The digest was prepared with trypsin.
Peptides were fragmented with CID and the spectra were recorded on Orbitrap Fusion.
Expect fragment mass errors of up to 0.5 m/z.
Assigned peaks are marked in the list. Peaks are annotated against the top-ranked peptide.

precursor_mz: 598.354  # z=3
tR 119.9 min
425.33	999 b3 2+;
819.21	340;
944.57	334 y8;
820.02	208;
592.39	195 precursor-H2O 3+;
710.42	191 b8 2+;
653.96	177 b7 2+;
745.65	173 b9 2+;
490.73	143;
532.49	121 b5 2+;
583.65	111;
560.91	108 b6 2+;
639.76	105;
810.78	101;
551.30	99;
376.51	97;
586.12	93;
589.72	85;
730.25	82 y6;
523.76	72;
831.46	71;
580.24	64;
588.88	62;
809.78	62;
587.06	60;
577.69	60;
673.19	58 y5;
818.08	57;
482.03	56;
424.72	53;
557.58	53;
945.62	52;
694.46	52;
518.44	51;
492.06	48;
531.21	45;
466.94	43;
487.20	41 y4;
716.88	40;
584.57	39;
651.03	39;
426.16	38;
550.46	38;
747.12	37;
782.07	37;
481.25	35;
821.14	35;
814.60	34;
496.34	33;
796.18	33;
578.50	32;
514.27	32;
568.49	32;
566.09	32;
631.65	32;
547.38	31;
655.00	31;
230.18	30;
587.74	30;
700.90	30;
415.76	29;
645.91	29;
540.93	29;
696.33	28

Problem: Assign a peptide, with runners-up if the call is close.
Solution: [+229.1629]-K[+229.1629]FDITGWLAQR
Probability correct: 99%
Other possibilities: n/a

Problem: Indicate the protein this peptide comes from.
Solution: Translation elongation factor 1-alpha (PAPYR_2091, A0ABQ8UT54), residues 370 to 380.

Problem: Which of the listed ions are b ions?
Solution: b3, b5, b6, b7, b8 and b9.